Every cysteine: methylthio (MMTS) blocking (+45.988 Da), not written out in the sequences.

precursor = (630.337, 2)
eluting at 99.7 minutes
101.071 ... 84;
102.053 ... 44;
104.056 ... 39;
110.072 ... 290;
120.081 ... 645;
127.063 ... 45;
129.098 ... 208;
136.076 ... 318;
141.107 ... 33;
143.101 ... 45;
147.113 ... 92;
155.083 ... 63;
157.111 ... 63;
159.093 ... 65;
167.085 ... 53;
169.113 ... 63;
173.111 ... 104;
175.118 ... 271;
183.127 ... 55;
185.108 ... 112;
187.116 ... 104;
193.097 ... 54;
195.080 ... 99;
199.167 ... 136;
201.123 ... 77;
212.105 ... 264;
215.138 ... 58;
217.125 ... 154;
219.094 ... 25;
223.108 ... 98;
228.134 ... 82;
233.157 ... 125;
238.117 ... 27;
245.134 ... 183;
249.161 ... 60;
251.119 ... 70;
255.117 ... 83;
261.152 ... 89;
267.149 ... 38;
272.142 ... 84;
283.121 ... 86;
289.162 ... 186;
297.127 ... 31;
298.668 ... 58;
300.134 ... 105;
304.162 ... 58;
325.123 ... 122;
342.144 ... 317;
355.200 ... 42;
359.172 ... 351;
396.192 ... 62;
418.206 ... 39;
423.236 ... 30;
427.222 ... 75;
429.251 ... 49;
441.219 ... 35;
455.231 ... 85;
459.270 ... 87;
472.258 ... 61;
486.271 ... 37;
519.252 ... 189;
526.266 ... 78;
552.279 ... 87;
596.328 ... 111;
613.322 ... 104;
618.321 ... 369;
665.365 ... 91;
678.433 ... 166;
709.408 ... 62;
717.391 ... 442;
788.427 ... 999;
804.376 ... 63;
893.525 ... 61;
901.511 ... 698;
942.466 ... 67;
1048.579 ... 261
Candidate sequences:
1) NPFLAVVTENR (confidence 0.90)
Formula: C56H90N16O17 | Calculated mass: 1258.6670 Da | Share of listed intensity explained: 52% | Organism: Gallus gallus | Measured neutral mass: 1258.659 Da | Stretches of unproven order: N1-P2
Fragment assignments:
788.427 y7
901.511 y8
120.081 imm F
717.391 y6
618.321 y5
359.172 b3
342.144 b3-NH3
175.118 y1
212.105 b2
1048.579 y9
519.252 y4
289.162 y2
455.231 b4-NH3
526.266 b5-NH3
201.123 VT internal
472.258 b4
429.251 PFLA internal
418.206 y3

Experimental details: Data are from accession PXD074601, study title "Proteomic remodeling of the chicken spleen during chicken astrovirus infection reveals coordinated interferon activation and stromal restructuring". Origin (species): Gallus gallus. Sample conditions: strain: specific-pathogen-free White Leghorn; material: spleen; time: 4 days post-infection. Digestion was done with trypsin. The mass spectrometer used for acquisition was Q Exactive.